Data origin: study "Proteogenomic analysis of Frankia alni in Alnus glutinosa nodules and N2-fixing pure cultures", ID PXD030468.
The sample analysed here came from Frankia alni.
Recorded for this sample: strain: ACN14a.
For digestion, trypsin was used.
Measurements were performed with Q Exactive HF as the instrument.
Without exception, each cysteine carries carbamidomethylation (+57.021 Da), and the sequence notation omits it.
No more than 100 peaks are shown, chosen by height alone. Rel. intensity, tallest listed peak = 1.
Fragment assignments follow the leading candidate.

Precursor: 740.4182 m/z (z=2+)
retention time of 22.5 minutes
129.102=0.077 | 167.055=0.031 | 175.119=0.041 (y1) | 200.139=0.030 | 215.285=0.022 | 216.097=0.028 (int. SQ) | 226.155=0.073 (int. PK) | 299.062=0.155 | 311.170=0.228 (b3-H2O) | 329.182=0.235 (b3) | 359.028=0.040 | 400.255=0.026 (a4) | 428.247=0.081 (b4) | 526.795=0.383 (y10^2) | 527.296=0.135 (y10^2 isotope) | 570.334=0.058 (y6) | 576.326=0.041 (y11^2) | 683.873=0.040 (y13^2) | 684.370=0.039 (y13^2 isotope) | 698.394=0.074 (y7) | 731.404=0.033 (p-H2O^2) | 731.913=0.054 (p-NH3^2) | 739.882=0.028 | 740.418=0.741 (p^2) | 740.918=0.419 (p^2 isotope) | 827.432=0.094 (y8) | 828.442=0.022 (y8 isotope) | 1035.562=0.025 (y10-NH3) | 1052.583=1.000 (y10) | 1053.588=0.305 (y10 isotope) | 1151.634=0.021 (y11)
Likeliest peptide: LSQVPKEQGGPLAR
Est. probability: 0.99
Monoisotopic mass: 1478.8205 Da
Protein: Transcriptional regulator (DNA-binding protein) (FRAAL5240, Q0RF75)
Position in protein: 95-108
Observed mass: 1478.822 Da
Stretches of unproven order: S2-Q3, P5-K6, G9-A13